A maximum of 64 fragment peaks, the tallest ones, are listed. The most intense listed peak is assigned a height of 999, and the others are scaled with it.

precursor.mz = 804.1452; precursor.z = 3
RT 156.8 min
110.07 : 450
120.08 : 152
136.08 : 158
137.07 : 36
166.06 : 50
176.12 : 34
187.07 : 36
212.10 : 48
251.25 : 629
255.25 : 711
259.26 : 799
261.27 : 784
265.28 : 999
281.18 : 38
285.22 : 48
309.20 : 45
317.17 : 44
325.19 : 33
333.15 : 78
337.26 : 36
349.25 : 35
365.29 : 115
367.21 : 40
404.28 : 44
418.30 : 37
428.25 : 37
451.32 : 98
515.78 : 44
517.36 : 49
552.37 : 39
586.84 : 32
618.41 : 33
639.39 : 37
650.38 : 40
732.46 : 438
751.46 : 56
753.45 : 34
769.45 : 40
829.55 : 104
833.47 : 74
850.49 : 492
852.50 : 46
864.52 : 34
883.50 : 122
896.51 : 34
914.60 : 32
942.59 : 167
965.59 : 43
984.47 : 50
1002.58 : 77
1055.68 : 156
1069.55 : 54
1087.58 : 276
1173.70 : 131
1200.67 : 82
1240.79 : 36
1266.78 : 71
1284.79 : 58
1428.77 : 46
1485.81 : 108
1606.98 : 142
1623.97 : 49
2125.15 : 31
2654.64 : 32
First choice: (+304.21)-LLSNPLLQTYLPNSTK(+304.21)
Reliability: secure
Formula: C98[13C]14H186N22[15N]4O31 | Calculated mass: 2409.4128 Da | Precursor mass error: +0.4 ppm | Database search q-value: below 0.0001 | Protein's organism: Cricetulus griseus | Neutral mass: 2409.414 Da
Annotation:
110.07 : 450 = unknown
120.08 : 152 = unknown
136.08 : 158 = imm Y
137.07 : 36 = unknown
166.06 : 50 = unknown
176.12 : 34 = unknown
187.07 : 36 = unknown
212.10 : 48 = unknown
251.25 : 629 = unknown
255.25 : 711 = unknown
259.26 : 799 = unknown
261.27 : 784 = unknown
265.28 : 999 = unknown
281.18 : 38 = unknown
285.22 : 48 = unknown
309.20 : 45 = unknown
317.17 : 44 = unknown
325.19 : 33 = internal NPL
333.15 : 78 = unknown
337.26 : 36 = unknown
349.25 : 35 = unknown
365.29 : 115 = unknown
367.21 : 40 = unknown
404.28 : 44 = unknown
418.30 : 37 = b1
428.25 : 37 = unknown
451.32 : 98 = y1
515.78 : 44 = unknown
517.36 : 49 = unknown
552.37 : 39 = y2
586.84 : 32 = unknown
618.41 : 33 = b3
639.39 : 37 = y3
650.38 : 40 = unknown
732.46 : 438 = b4
751.46 : 56 = unknown
753.45 : 34 = y4
769.45 : 40 = unknown
829.55 : 104 = unknown
833.47 : 74 = y5-NH3
850.49 : 492 = y5
852.50 : 46 = unknown
864.52 : 34 = unknown
883.50 : 122 = unknown
896.51 : 34 = unknown
914.60 : 32 = a6
942.59 : 167 = b6
965.59 : 43 = unknown
984.47 : 50 = unknown
1002.58 : 77 = unknown
1055.68 : 156 = b7
1069.55 : 54 = unknown
1087.58 : 276 = unknown
1173.70 : 131 = unknown
1200.67 : 82 = unknown
1240.79 : 36 = unknown
1266.78 : 71 = b9-H2O
1284.79 : 58 = b9
1428.77 : 46 = unknown
1485.81 : 108 = unknown
1606.98 : 142 = unknown
1623.97 : 49 = unknown
2125.15 : 31 = unknown
2654.64 : 32 = unknown

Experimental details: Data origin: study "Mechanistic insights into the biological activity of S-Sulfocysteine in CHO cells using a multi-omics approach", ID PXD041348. The sample was obtained from Cricetulus griseus. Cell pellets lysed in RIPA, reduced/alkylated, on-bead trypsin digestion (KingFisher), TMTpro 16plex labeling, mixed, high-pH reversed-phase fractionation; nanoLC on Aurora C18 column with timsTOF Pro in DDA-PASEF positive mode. Recorded for this sample: run type: fraction series; strain: CHO-K1 GS; material: cells; extract: tryptic peptides, high pH reversed-phase fraction; fraction: fraction 4. Peptides were generated by digestion with trypsin. Acquisition was done on timsTOF Pro.